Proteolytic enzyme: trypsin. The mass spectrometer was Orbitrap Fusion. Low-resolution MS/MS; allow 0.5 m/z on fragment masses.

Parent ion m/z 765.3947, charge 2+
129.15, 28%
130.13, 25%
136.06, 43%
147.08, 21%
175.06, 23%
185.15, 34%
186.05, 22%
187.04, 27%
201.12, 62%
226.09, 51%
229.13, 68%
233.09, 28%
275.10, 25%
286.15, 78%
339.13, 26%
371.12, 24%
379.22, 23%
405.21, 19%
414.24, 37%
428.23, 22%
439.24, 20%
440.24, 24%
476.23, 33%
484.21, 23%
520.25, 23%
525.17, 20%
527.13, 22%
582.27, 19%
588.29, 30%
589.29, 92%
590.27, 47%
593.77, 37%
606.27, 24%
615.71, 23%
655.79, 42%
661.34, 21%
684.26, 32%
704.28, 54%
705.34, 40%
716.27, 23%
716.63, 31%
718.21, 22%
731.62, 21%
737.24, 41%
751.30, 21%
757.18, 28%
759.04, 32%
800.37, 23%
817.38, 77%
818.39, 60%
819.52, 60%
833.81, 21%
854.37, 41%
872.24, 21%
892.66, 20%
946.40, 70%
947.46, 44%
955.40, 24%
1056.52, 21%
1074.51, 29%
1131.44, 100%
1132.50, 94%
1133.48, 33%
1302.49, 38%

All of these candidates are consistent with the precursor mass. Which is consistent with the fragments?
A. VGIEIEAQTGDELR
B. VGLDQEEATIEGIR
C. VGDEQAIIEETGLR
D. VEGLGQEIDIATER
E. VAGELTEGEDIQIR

D, i.e. VEGLGQEIDIATER. A count of matched b and y ions gives 5 for A, 4 for B, 5 for C, 12 for D and 4 for E.

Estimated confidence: very strong
Assigned peaks: y1 (175.06), a2 (201.12), b2 (229.13), b3 (286.15), a4 (371.12), y3 (405.21), a5 (428.23), y4 (476.23), y5 (589.29), y5 iso1 (590.27), y6 (704.28), y13++ (716.27), y7-NH3 (800.37), y7 (817.38), y8 (946.40), y8 iso1 (947.46), y9-H2O (1056.52), y9 (1074.51), y10 (1131.44)